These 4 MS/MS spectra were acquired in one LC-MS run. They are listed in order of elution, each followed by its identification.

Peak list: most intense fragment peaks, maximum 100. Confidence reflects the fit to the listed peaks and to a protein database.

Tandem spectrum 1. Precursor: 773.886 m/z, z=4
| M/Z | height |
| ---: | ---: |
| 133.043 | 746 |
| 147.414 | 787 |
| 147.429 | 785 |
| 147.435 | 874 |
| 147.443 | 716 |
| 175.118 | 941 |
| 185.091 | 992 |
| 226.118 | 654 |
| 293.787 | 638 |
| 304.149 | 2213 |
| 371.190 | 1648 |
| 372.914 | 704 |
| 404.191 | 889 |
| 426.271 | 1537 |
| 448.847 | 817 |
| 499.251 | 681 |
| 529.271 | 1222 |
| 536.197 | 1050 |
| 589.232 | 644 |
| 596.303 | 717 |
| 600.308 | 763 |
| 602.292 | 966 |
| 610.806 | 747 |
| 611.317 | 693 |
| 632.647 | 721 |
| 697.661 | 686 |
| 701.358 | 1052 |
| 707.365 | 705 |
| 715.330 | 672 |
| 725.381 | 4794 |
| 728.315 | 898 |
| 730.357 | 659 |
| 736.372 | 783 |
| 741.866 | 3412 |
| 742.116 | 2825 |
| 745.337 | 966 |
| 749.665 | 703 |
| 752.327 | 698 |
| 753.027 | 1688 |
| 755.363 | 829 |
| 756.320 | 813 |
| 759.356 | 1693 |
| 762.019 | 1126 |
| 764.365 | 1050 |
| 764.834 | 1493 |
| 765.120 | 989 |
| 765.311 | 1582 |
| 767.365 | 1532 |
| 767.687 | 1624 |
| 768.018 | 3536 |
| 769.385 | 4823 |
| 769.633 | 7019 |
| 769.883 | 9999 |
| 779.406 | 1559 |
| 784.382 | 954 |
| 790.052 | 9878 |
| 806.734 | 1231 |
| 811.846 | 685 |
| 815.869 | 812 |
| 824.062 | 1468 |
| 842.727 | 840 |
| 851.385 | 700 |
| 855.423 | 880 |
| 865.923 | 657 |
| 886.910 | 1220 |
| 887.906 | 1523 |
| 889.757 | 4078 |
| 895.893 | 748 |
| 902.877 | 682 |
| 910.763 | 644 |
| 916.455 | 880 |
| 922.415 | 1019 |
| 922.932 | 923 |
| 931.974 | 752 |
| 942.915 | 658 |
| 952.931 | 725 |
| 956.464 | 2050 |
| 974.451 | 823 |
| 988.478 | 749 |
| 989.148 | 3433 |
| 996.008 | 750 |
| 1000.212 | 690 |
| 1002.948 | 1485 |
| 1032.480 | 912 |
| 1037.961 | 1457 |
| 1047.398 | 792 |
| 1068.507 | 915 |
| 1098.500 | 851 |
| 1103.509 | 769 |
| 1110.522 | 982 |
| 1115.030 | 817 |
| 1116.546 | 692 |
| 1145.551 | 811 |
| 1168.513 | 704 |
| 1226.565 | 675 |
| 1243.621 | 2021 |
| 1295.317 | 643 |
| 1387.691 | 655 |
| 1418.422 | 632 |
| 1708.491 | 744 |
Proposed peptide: KPSLPSDPQDRPGTLEGSKQSQTEPEGAR, 0.90
Ions assigned:
mz,ion
175.118,y1
426.271,b4
529.271,y5
611.317,b11(2+)
707.365,b7-H2O
725.381,b7
730.357,b14-NH3(2+)
741.866,y28(4+)
742.116,y28(4+) iso1
759.356,y7
769.385,prec-H2O(4+)
769.633,prec-NH3(4+)
769.883,prec-NH3(4+) iso1
790.052,y22(3+)
855.423,b24(3+)
889.757,y25(3+)
956.464,y27(3+)
974.451,y9
996.008,b19(2+)

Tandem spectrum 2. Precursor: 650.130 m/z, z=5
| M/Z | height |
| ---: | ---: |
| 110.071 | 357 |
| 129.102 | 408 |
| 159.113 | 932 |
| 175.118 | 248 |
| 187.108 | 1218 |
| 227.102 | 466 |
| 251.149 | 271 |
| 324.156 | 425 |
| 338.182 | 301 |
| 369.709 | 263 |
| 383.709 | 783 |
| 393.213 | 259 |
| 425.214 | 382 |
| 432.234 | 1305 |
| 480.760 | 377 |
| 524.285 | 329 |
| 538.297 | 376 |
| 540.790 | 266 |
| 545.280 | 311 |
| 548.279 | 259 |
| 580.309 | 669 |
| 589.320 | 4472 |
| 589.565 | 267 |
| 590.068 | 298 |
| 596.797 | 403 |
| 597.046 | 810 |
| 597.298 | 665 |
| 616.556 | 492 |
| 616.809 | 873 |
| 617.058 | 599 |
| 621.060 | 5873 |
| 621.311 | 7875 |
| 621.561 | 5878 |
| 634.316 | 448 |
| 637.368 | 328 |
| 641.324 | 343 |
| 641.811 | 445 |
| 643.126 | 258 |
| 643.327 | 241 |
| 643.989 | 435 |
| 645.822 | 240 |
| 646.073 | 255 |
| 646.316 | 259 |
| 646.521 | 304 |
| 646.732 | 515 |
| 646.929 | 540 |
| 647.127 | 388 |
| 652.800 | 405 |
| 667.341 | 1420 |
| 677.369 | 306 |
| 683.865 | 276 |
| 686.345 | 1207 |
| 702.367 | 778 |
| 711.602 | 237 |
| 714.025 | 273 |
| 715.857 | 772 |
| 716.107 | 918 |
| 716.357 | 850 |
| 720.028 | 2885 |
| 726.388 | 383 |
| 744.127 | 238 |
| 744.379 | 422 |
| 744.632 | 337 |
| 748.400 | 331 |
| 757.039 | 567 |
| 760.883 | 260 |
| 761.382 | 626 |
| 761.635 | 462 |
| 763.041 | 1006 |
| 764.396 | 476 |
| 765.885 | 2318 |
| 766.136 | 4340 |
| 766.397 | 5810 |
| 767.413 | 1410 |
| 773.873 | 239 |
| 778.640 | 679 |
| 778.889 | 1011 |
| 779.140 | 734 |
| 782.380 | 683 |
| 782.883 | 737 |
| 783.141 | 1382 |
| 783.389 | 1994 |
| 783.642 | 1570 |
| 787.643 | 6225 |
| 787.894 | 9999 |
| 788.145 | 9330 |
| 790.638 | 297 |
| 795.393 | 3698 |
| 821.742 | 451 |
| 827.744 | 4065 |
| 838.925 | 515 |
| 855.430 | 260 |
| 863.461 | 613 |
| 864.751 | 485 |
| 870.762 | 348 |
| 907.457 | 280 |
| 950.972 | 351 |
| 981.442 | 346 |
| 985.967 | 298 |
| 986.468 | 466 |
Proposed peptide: VSSLHLEPPETGVSHLC[+57.0215]PEPPEKDVSHLR, 0.99
Ions assigned:
mz,ion
110.071,immonium H
159.113,a2
175.118,y1
187.108,b2
324.156,int. EPP
338.182,int. SLH
383.709,b7(2+)
393.213,y10(3+)
425.214,int. SSLH
432.234,b8(2+)
480.760,b9(2+)
524.285,b5
540.790,y9(2+)
545.280,b10(2+)
580.309,y10-H2O(2+)
589.320,y10(2+)
634.316,y16(3+)
637.368,b6
646.521,prec-H2O(5+)
667.341,y17(3+)
686.345,y18(3+)
702.367,y12(2+)
720.028,y19(3+)
726.388,y6
748.400,b7-H2O
763.041,y20(3+)
773.873,y13-NH3(2+)
782.380,y13(2+)
782.883,y13(2+) iso1
795.393,y21(3+)
827.744,y22(3+)
838.925,y14(2+)
863.461,b8
870.762,y23(3+)
907.457,y15(2+)
950.972,y16(2+)

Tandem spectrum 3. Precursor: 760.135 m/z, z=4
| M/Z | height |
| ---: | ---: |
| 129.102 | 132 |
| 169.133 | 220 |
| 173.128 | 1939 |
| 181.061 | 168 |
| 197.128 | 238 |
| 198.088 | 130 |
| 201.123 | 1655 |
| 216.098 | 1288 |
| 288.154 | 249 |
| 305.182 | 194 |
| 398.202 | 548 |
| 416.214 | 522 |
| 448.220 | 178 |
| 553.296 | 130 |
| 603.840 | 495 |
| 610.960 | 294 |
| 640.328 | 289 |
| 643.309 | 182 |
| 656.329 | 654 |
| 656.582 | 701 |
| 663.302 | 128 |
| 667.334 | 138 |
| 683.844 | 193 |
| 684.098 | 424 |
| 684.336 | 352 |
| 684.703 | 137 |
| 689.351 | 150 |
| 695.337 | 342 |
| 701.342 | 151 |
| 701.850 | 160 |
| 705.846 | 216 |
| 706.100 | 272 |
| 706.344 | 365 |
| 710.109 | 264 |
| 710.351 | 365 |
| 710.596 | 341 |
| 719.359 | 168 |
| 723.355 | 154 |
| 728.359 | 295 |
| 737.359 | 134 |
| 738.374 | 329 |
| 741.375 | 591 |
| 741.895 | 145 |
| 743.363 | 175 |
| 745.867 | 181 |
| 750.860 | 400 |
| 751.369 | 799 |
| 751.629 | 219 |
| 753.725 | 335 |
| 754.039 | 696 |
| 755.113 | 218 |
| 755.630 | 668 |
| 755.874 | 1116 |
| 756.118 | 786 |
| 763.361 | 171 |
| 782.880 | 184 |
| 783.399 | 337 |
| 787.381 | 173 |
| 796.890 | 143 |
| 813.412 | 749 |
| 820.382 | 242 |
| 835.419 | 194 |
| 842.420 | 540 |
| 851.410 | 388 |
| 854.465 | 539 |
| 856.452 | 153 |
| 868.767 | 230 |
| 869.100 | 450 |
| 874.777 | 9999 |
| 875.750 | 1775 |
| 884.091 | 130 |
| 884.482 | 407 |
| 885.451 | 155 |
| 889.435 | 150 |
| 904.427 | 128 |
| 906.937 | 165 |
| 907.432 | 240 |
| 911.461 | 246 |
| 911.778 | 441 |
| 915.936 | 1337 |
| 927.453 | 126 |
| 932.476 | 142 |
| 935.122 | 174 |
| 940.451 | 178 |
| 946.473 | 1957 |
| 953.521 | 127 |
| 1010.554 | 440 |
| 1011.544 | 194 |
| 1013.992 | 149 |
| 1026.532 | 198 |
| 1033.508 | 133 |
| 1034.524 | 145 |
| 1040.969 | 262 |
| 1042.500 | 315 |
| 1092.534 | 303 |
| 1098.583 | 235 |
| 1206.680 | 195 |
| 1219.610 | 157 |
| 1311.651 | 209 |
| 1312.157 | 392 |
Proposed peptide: SISQPSPANTDRGEDGLTLDVTGTHLVEK, 0.90
Ions assigned:
mz,ion
129.102,y1-H2O
173.128,a2
198.088,int. SQ-H2O
201.123,b2
216.098,int. SQ
288.154,b3
398.202,b4-H2O
416.214,b4
656.329,b13(2+)
719.359,y20(3+)
738.374,y28(4+)
751.369,b8-NH3
755.630,prec-H2O(4+)
755.874,prec-NH3(4+)
813.412,y23(3+)
842.420,y24(3+)
874.777,y25(3+)
884.482,y8
946.473,y27(3+)
1098.583,y10
1219.610,y23(2+)
1311.651,b13

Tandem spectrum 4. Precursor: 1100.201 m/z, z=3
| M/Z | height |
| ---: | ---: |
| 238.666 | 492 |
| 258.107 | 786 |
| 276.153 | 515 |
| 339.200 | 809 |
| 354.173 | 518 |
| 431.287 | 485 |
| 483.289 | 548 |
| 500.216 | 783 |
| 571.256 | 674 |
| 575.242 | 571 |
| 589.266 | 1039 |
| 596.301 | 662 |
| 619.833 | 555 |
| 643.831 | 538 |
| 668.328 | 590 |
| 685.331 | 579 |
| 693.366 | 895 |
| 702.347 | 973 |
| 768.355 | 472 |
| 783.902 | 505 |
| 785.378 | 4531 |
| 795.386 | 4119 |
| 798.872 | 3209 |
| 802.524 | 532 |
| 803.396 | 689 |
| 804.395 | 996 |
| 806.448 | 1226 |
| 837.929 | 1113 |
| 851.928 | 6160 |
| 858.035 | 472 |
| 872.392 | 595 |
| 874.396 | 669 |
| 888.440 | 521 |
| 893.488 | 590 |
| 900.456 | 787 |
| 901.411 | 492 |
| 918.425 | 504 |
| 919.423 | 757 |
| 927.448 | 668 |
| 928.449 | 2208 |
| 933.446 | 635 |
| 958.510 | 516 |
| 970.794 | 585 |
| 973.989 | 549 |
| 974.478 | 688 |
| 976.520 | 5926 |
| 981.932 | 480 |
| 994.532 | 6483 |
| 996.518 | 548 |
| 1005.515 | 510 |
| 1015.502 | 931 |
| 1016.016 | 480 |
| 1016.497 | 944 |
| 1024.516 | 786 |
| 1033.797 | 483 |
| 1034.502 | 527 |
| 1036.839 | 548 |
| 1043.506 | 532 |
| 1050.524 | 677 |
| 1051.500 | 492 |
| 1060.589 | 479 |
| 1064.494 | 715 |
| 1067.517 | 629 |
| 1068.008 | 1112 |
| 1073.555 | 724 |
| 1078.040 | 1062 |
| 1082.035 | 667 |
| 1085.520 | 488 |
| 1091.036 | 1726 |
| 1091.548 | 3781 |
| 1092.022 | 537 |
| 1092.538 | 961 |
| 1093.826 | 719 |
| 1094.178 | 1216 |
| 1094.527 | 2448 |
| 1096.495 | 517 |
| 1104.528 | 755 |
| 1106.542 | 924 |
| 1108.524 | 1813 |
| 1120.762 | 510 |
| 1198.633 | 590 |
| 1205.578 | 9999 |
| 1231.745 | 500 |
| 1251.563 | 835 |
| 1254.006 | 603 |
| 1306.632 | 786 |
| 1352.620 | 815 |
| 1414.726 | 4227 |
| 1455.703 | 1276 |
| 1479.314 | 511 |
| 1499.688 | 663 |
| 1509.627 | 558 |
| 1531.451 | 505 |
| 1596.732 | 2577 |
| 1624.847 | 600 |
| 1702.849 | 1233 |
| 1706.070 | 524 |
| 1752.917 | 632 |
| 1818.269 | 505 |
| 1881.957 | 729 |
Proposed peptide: SSTLPNHLRTHSEEIPFTC[+57.0215]PTGGNFLEEK, 0.90
Ions assigned:
mz,ion
258.107,b3-H2O
276.153,y2
795.386,b14(2+)
798.872,y14(2+)
851.928,b15(2+)
900.456,b16(2+)
973.989,b17(2+)
1015.502,b18-H2O(2+)
1024.516,b18(2+)
1091.548,y10
1094.178,prec-H2O(3+)
1094.527,prec-NH3(3+)
1096.495,y19(2+)
1104.528,b19(2+)
1251.563,y11
1352.620,y12
1455.703,y25(2+)
1499.688,y13
1596.732,y14
1702.849,b15

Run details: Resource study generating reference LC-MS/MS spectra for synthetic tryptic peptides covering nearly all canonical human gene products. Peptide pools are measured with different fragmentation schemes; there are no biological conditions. Sample details: run type: standard. Fragmentation type: HCD. Material: synthetic peptides.